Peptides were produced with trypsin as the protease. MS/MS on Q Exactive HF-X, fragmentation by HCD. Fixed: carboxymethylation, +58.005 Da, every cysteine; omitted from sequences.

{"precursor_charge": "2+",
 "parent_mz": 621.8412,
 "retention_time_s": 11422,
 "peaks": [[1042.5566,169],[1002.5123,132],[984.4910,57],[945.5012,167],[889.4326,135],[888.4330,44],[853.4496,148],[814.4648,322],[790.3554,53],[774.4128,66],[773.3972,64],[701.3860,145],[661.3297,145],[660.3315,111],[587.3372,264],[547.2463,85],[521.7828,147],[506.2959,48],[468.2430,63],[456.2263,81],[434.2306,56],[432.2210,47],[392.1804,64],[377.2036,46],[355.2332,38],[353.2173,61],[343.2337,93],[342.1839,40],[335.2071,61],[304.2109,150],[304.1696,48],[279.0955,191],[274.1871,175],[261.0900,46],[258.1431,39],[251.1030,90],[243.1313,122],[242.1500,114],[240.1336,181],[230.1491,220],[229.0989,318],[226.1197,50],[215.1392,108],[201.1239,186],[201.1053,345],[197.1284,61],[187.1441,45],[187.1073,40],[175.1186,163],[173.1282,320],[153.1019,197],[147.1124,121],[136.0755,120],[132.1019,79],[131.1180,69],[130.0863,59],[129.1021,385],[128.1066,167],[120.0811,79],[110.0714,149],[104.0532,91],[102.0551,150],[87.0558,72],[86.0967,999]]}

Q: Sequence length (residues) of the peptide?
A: Residue count: 11.

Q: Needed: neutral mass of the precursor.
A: 1241.668 Da, calculated as (m/z − 1.00728) × 2.

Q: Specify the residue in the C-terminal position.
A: K, lysine.

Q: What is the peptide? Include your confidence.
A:
* VTPMLNPLTEK	secure, 99%

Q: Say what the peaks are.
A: 86.0967 imm. L/I | 129.1021 y1-H2O | 814.4648 y7 | 173.1282 a2 | 587.3372 y5 | 201.1239 b2 | 1042.5566 y9 | 945.5012 y8 | 102.0551 imm. E | 521.7828 y9++ | 701.3860 y6 | 147.1124 y1 | 104.0532 imm. M | 456.2263 int PMLN | 87.0558 imm. N | 130.0863 y1-NH3 | 377.2036 y3 | 342.1839 y6-H2O++ | 258.1431 y2-H2O